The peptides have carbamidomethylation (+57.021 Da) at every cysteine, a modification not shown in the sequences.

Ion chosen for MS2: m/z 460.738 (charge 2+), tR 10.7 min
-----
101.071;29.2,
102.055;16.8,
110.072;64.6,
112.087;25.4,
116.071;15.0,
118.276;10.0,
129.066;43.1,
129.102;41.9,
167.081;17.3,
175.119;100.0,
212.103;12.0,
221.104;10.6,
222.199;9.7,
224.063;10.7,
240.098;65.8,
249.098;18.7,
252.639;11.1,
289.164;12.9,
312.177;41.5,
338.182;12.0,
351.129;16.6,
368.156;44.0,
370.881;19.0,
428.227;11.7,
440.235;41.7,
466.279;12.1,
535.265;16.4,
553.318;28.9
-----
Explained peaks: 175.119 is y1 +R, 312.177 is y2 +H, 440.235 is y3 +Q, 553.318 is y4 +L, 240.098 is b2 +[Gln->pyro-Glu]-QQ, 368.156 is b3 +Q, 351.129 is b3-NH3, 212.103 is a2, 101.071 is Imm-Q, 110.072 is Imm-H, 112.087 is Imm-R-NH3
Likeliest peptide: [Gln->pyro-Glu]-QQQLQHR
Confidence: toss-up, 50%
Alternative assignments: [Gln->pyro-Glu]-QQQIQHR (toss-up, 50%)
I/L variants: identical fragment masses.
Observed mass: 919.461 Da

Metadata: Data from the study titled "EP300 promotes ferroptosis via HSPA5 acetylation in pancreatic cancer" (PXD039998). The specimen is from Homo sapiens. Protease used: trypsin. Recorded with HCD fragmentation (instrument: Q Exactive).